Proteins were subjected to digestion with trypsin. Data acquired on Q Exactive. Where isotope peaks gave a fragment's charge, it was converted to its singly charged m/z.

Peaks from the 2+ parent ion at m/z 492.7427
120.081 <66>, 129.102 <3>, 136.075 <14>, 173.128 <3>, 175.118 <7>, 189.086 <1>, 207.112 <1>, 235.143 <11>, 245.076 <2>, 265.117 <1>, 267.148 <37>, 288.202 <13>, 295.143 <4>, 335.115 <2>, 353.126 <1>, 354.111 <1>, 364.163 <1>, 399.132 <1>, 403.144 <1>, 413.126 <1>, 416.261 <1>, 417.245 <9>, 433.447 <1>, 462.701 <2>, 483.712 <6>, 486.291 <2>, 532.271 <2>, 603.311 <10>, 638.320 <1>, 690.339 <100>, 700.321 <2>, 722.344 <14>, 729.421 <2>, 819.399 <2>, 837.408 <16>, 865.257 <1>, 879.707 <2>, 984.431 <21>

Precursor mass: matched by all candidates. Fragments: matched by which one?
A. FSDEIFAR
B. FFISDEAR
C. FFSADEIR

C fits best. Matches (b and y ions) = 2 for A, 4 for B and 8 for C.

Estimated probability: 99%
Peak annotations: y6 at 690.339; imm F at 120.081; a2 at 267.148; y7 at 837.408; y2 at 288.202; y5 at 603.311; y3 at 417.245; y1 at 175.118; b2 at 295.143; y4 at 532.271; y7-H2O at 819.399; int. DE at 245.076; b3-H2O at 364.163; int. SADE at 403.144